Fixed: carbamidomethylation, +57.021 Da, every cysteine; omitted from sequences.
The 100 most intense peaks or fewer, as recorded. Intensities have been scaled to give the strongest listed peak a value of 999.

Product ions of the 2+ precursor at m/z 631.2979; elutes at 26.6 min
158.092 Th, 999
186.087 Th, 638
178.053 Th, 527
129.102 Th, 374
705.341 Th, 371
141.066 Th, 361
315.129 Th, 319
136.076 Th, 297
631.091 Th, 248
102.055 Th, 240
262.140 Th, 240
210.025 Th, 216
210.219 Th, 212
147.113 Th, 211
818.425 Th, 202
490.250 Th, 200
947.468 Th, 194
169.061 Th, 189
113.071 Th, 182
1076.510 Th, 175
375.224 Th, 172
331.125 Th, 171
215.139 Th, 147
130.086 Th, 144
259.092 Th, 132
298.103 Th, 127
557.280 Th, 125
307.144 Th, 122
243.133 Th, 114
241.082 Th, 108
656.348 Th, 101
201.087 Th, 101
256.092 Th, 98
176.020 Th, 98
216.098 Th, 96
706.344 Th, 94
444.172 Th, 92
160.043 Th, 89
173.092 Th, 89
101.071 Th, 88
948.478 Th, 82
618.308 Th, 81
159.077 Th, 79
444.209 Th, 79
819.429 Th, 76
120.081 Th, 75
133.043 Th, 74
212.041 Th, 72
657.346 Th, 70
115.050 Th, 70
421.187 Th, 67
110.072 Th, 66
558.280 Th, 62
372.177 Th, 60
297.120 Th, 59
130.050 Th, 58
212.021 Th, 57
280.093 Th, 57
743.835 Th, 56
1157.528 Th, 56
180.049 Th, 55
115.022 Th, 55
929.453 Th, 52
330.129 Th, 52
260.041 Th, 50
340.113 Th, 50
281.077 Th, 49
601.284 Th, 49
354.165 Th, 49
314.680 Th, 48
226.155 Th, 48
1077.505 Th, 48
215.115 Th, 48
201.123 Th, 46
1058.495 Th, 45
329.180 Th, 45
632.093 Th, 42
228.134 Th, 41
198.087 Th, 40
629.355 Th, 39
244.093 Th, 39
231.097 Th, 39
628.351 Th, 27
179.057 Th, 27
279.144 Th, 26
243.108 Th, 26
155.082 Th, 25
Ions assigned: y1 +K (147.11) | y2 +D (262.14) | y3 +L (375.22) | y4 +D (490.25) | y5 +Q (618.31) | y6 +S (705.34) | y7 +L (818.43) | y8 +E (947.47) | y9 +E (1076.51) | b2 +NA (186.09) | b3 +E (315.13) | b4 +E (444.17) | y1-H2O (129.10) | y1-NH3 (130.09) | y5-NH3 (601.28) | y8-H2O (929.45) | y9-H2O (1058.50) | b2-NH3 (169.06) | b3-H2O (297.12) | b3-NH3 (298.10) | a2 (158.09) | int(AE-CO) (173.09) | int(SQ-H2O) (198.09) | int(AE) (201.09) | int(LS) (201.12) | int(EL-CO) (215.14) | int(SQ) (216.10) | int(EE-CO) (231.10) | int(EE-H2O) (241.08) | int(EL) (243.13) | int(QD) (244.09) | int(EE) (259.09) | int(LSQ) (329.18) | int(AEE) (330.13) | int(SQD) (331.13) | int(EEL-H2O) (354.17) | int(EEL) (372.18) | int(LSQD) (444.21) | immonium Q (101.07) | immonium E (102.06) | y6 isotope (706.34) | y7 isotope (819.43) | y8 isotope (948.48) | y9 isotope (1077.51)
Proposed sequence: NAEELSQDLDK [99%]
Error: -1.7 ppm; Intensity explained: 62%; Bonds covered: 9 of 10; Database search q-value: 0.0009; Measured neutral mass: 1260.581 Da; Residues whose order the peaks leave open: N1-A2

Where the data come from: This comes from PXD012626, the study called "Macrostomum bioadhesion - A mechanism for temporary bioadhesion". The sample was prepared from Macrostomum lignano. Experimental condition: strain: DV1; material: adhesive footprints. Protein cleavage by trypsin. Measured on Q Exactive (HCD).